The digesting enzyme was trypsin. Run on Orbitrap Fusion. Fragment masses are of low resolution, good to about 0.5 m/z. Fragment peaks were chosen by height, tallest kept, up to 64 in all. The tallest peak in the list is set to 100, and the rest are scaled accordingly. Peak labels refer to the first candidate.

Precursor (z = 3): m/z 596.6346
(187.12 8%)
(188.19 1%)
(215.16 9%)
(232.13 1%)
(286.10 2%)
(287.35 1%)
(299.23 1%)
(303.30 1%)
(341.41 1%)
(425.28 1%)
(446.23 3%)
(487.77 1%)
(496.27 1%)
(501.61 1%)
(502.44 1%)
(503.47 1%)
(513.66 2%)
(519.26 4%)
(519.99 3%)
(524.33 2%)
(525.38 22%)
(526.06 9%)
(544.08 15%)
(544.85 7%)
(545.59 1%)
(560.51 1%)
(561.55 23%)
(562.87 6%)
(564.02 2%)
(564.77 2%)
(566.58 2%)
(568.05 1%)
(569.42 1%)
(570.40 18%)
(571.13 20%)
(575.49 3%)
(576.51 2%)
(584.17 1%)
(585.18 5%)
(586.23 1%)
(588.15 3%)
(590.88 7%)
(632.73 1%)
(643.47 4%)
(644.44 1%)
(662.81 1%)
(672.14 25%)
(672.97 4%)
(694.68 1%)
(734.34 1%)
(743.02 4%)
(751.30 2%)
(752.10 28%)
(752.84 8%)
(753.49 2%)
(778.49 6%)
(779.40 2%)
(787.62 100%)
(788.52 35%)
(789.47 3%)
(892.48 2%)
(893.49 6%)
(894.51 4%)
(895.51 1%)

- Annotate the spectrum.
  787.62 is y15^2; 752.10 is y14^2; 672.14 is y13^2; 525.38 is y15^3; 215.16 is b2; 187.12 is a2; 590.88 is p-H2O^3; 446.23 is b4; 286.10 is b3

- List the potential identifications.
  TLAC(cam)GTGTC(cam)ATVAVLHR
ID confidence: 99%

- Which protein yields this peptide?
  Diaminopimelate epimerase (dapF, A0AAC9QUD1), residues 218 to 234.

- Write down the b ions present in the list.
  b2, b3 and b4.

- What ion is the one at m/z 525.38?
  The peak at m/z 525.38 comes from y15^3, that is, the last 15 residues (ACGTGTCATVAVLHR), charge 3+.

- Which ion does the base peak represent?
  Peak at m/z 787.62, assigned y15^2: the last 15 residues (ACGTGTCATVAVLHR), charge 2+.